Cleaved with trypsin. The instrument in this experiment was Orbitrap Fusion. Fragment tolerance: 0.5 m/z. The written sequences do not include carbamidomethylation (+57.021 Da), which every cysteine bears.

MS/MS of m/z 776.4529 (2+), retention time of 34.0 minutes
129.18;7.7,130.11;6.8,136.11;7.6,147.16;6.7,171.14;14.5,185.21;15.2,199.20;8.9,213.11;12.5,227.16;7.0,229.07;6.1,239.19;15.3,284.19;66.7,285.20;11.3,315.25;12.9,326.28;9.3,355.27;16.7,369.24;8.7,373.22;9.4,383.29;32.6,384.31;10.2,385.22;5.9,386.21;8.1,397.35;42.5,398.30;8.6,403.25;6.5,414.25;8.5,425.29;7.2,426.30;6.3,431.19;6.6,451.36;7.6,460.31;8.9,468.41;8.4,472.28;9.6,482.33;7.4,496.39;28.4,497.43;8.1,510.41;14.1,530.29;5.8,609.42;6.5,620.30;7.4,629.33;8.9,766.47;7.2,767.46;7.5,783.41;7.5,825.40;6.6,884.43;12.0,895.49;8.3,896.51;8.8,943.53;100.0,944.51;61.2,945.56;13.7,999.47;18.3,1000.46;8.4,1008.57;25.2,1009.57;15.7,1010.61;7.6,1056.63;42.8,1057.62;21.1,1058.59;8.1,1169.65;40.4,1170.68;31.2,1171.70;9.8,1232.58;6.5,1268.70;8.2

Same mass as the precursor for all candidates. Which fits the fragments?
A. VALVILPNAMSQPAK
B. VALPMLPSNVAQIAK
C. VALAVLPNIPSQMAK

Choice A, VALVILPNAMSQPAK. The matched b and y ions number 13 for A, 7 for B and 5 for C.

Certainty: confident, 99%
Annotation: 129.18 -> y_1-H2O; 147.16 -> y_1; 171.14 -> b_2; 284.19 -> b_3; 315.25 -> y_3; 355.27 -> a_4; 383.29 -> b_4; 384.31 -> b_4 M+1; 425.29 -> y_4-H2O; 468.41 -> a_5; 472.28 -> y_9++; 496.39 -> b_5; 497.43 -> b_5 M+1; 530.29 -> y_5; 609.42 -> b_6; 767.46 -> prec-H2O++; 943.53 -> y_9; 944.51 -> y_9 M+1; 1056.63 -> y_10; 1057.62 -> y_10 M+1; 1169.65 -> y_11; 1170.68 -> y_11 M+1; 1268.70 -> y_12